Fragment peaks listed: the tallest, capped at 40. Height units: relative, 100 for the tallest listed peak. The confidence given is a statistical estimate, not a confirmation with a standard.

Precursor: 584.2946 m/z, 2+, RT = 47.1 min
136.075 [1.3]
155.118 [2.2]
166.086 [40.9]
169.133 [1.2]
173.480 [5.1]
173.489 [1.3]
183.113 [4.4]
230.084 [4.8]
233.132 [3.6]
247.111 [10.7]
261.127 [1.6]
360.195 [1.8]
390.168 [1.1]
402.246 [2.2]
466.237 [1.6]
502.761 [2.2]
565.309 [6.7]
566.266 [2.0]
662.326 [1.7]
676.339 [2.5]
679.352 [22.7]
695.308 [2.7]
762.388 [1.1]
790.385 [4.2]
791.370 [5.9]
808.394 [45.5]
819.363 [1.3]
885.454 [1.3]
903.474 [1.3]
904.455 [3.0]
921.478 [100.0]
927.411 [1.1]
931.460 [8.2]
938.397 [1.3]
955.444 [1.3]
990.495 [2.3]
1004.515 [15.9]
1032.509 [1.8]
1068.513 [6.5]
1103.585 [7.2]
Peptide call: VM(+15.99)LENYRNL [99%]
Modifications: oxidation on M2
Molecular formula: C50H82N14O16S
Calculated mass: 1166.5754 Da
Precursor mass error: -0.6 ppm
Explained intensity: 72%
Bonds covered: 6 of 8
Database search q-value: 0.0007
Neutral mass: 1166.575 Da
Order not shown by the fragments: R7-L9
Fragment annotation: Y immonium = 136.075; b2-CH4SO = 183.113; int M(+15.99)L-CO = 233.132; b2 = 247.111; int M(+15.99)L = 261.127; b3 = 360.195; int M(+15.99)LE = 390.168; y3 = 402.246; y4 = 565.309; y5-NH3 = 662.326; y5 = 679.352; y6-H2O = 790.385; y6-NH3 = 791.370; y6 = 808.394; y7-H2O = 903.474; y7-NH3 = 904.455; y7 = 921.478; y8-CH4SO = 1004.515; y8 = 1068.513

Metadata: organism=Homo sapiens. The samples were not digested with a protease. Instrument of acquisition: Orbitrap Fusion.